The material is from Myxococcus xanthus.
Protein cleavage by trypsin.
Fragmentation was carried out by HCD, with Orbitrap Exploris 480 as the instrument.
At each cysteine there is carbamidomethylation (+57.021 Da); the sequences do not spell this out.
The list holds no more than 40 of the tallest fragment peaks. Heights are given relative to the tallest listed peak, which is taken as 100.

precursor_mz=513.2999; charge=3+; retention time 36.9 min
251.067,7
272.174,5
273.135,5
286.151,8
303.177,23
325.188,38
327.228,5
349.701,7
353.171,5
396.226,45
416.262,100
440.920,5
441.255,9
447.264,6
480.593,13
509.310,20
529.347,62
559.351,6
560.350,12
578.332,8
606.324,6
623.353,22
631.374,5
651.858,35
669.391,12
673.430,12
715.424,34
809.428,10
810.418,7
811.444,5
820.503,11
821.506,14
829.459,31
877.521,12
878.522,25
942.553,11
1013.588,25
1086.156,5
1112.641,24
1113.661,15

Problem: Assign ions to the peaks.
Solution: 303.177 [y(2) +QR] | 416.262 [y(3) +L] | 529.347 [y(4) +L] | 715.424 [y(5) +W] | 829.459 [y(6) +N] | 942.553 [y(7) +I] | 1013.588 [y(8) +A] | 1112.641 [y(9) +V] | 669.391 [y(11)++ +PQ] | 286.151 [y(2)-NH3] | 349.701 [y(5)-NH3++] | 578.332 [b(6)-H2O] | 325.188 [VPQ internal] | 396.226 [PQVA internal] | 509.310 [PQVAI internal] | 623.353 [PQVAIN internal]

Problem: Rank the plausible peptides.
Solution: TVPQVAINWLLQR [99%]

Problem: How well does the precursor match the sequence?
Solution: The m/z calculates to 513.2998, so the error is +0.1 ppm.

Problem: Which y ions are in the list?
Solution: y2, y3, y4, y5, y6, y7, y8, y9 and y11.

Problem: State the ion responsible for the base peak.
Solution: Peak at m/z 416.262, assigned y(3): the last 3 residues (LQR), charge 1+.